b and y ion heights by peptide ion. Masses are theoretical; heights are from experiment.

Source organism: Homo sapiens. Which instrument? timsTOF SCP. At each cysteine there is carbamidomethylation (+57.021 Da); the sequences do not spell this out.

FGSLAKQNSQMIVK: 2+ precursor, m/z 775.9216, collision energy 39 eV
m_z:405.213, int:5537, ion:b(4)
m_z:476.250, int:8462, ion:b(5)
m_z:490.306, int:10000, ion:y(4)
m_z:604.345, int:3384, ion:b(6)
m_z:705.396, int:3384, ion:y(6)
m_z:732.404, int:8306, ion:b(7)
m_z:819.439, int:5386, ion:y(7)
m_z:1075.593, int:7998, ion:y(9)

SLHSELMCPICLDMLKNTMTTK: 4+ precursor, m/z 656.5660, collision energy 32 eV
m_z:248.160, int:7915, ion:y(2)
m_z:338.182, int:7500, ion:b(3)
m_z:349.208, int:6387, ion:y(3)
m_z:479.710, int:10000, ion:b(8)++
m_z:480.249, int:9028, ion:y(4)
m_z:554.257, int:4722, ion:b(5)
m_z:581.296, int:6943, ion:y(5)
m_z:667.341, int:3333, ion:b(6)
m_z:695.339, int:5415, ion:y(6)
m_z:728.354, int:6807, ion:y(12)++
m_z:784.896, int:7085, ion:y(13)++
m_z:798.381, int:4443, ion:b(7)
m_z:823.434, int:5137, ion:y(7)
m_z:833.422, int:6665, ion:y(14)++
m_z:844.369, int:4307, ion:b(14)++
m_z:958.412, int:7363, ion:b(8)
m_z:1067.559, int:6387, ion:y(9)

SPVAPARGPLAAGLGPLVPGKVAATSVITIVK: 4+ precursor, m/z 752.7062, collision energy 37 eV
m_z:284.160, int:2983, ion:b(3)
m_z:355.198, int:5635, ion:b(4)
m_z:359.265, int:1713, ion:y(3)
m_z:417.235, int:3923, ion:b(9)++
m_z:430.776, int:2045, ion:y(8)++
m_z:460.313, int:3093, ion:y(4)
m_z:473.777, int:1768, ion:b(10)++
m_z:509.296, int:4143, ion:b(11)++
m_z:523.287, int:5361, ion:b(6)
m_z:573.325, int:2266, ion:b(13)++
m_z:573.397, int:5522, ion:y(5)
m_z:615.395, int:3259, ion:y(12)++
m_z:629.867, int:3149, ion:b(14)++
m_z:658.378, int:3206, ion:b(15)++
m_z:679.389, int:2761, ion:b(7)
m_z:692.432, int:10000, ion:y(14)++
m_z:736.410, int:2321, ion:b(8)
m_z:759.497, int:3149, ion:y(7)
m_z:763.446, int:4697, ion:b(17)++
m_z:812.980, int:2761, ion:b(18)++
m_z:847.035, int:2651, ion:y(17)++
m_z:860.545, int:2430, ion:y(8)
m_z:931.582, int:1215, ion:y(9)
m_z:932.088, int:2266, ion:y(19)++
m_z:946.547, int:2430, ion:b(10)
m_z:960.598, int:1492, ion:y(20)++
m_z:1002.619, int:1160, ion:y(10)
m_z:1003.599, int:1271, ion:b(22)++
m_z:1017.584, int:2927, ion:b(11)
m_z:1074.636, int:1768, ion:b(24)++
m_z:1088.621, int:1437, ion:b(12)
m_z:1101.688, int:1215, ion:y(11)
m_z:1258.727, int:1326, ion:b(14)

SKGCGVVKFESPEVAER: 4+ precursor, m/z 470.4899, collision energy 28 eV
m_z:304.162, int:8140, ion:y(2)
m_z:350.685, int:7788, ion:y(6)++
m_z:375.199, int:10000, ion:y(3)
m_z:433.186, int:5400, ion:b(4)
m_z:474.267, int:6196, ion:y(4)
m_z:490.208, int:6284, ion:b(5)
m_z:589.276, int:3452, ion:b(6)
m_z:590.295, int:4956, ion:b(11)++
m_z:603.310, int:3098, ion:y(5)
m_z:688.345, int:6284, ion:b(7)
m_z:700.362, int:4424, ion:y(6)
m_z:787.394, int:3806, ion:y(7)
m_z:816.440, int:3982, ion:b(8)

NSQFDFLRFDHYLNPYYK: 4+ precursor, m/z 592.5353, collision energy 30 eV
m_z:310.176, int:8066, ion:y(2)
m_z:473.239, int:1848, ion:y(3)
m_z:570.292, int:10000, ion:y(4)
m_z:592.236, int:5884, ion:b(5)
m_z:684.335, int:6133, ion:y(5)
m_z:758.373, int:5210, ion:y(11)++
m_z:797.419, int:4707, ion:y(6)
m_z:945.962, int:4370, ion:y(14)++
m_z:960.483, int:3865, ion:y(7)